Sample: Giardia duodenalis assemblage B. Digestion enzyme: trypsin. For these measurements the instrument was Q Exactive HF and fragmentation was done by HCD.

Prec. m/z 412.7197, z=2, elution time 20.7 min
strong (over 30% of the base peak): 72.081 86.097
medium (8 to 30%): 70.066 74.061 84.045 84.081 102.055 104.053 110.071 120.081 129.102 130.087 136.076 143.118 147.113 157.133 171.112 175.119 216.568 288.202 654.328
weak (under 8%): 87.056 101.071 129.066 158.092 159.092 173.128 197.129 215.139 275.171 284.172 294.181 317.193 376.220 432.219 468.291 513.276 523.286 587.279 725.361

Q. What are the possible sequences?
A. VAMFTQK
How sure: firm
Not ruled out: none

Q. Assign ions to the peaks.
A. 72.08 = immonium V; 74.06 = immonium T; 84.05 = immonium Q-NH3; 84.08 = immonium K-NH3; 101.07 = immonium Q; 104.05 = immonium M; 120.08 = immonium F; 129.10 = y1-H2O; 130.09 = y1-NH3; 143.12 = a2; 147.11 = y1; 171.11 = b2; 275.17 = y2; 376.22 = y3; 523.29 = y4; 654.33 = y5; 725.36 = y6

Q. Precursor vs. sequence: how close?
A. Taking 412.7204 as the calculated m/z, the error equals -1.7 ppm.